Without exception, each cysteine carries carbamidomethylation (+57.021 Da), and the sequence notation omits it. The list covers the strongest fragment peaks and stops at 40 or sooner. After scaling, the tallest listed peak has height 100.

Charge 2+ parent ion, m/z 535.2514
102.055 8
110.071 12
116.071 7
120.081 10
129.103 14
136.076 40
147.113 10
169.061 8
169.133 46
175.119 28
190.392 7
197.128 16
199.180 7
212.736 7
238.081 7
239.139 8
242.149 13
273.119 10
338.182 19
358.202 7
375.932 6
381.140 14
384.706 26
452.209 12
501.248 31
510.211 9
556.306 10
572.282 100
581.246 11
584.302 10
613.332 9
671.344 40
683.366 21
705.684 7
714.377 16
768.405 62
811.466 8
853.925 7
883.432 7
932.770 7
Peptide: EGDPVAYYR
Chance of being right: 0.99
PTMs: none
Elemental formula: C48H68N12O16
Error: +0.6 ppm
Bond coverage: 6 of 8
Residues whose order the peaks leave open: E1-G2, P4-V5
Identified fragments: 175.12 = y1; 338.18 = y2; 501.25 = y3; 572.28 = y4; 768.41 = y6; 384.71 = y6^2; 883.43 = y7; 169.06 = b2-18; 381.14 = b4-18; 102.06 = a1; 169.13 = int PV-28; 197.13 = int PV; 136.08 = Imm-Y

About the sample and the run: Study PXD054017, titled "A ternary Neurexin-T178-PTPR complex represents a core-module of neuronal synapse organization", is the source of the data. The study covers Mus musculus and Rattus norvegicus. Recorded for this sample: genotype: T178B knockdown (shRNA); treatment: affinity purification with anti-PTPRS; method: Q Exactive HF-X, HCD top25. The proteins underwent trypsin digestion.